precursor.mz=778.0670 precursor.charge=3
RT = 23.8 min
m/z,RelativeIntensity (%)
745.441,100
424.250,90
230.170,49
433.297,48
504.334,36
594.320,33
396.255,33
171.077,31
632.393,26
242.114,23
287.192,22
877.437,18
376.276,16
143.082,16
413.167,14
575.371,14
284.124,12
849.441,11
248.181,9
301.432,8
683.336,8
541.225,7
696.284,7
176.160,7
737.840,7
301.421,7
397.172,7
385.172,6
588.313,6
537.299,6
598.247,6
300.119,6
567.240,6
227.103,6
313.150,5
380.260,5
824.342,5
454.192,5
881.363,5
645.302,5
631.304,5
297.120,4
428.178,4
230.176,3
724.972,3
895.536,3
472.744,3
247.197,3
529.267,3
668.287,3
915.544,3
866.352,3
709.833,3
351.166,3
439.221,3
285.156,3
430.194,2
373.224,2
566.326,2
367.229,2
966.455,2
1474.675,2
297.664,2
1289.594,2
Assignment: [+229.1629]-GHP[+15.9949]GP[+15.9949]P[+15.9949]GP[+15.9949]P[+15.9949]GEQGLP[+15.9949]GAAGK[+229.1629] [0.75]
Neutral mass: 2331.179 Da
Interpreted peaks: internal AA at 143.082, internal P[+15.9949]G at 171.077, internal P[+15.9949]P[+15.9949] at 227.103, cleaved tag at 230.170, internal P[+15.9949]GA at 242.114, internal P[+15.9949]GP[+15.9949] at 284.124, b1 at 287.192, b4 2+ at 297.664, internal P[+15.9949]GE at 300.119, internal P[+15.9949]GAA at 313.150, y6 2+ at 373.224, y1 at 376.276, a2 at 396.255, internal P[+15.9949]GP[+15.9949]P[+15.9949] at 397.172, internal P[+15.9949]P[+15.9949]GE at 413.167, b2 at 424.250, internal P[+15.9949]GEQ at 428.178, y2 at 433.297, b7 2+ at 439.221, internal P[+15.9949]GP[+15.9949]P[+15.9949]G at 454.192, y3 at 504.334, b3 at 537.299, internal P[+15.9949]P[+15.9949]GEQ at 541.225, a4 at 566.326, internal P[+15.9949]GP[+15.9949]P[+15.9949]GP[+15.9949] at 567.240, y4 at 575.371, b4 at 594.320, internal P[+15.9949]P[+15.9949]GEQG at 598.247, y5 at 632.393, b11 2+ at 645.302, b13 2+ at 737.840, y6 at 745.441, a7 at 849.441, b7 at 877.437, y8 at 915.544, b11 at 1289.594, b13 at 1474.675

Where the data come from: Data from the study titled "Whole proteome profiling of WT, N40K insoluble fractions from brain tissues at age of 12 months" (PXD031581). Species: Mus musculus. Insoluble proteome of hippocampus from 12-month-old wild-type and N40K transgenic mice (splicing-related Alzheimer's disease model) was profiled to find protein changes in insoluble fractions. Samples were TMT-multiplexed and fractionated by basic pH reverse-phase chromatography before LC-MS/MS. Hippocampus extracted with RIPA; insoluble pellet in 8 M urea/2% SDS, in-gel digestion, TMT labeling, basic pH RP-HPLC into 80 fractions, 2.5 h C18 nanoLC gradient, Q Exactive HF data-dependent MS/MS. The sample: run type: fraction series; material: hippocampus; time: 12 months of age; extract: RIPA-insoluble fraction (8 M urea, 2% SDS); tmt mix: wild type and N40K transgenic; fraction: 33. Proteolysis was carried out with trypsin. Spectra were recorded on Q Exactive HF using HCD fragmentation.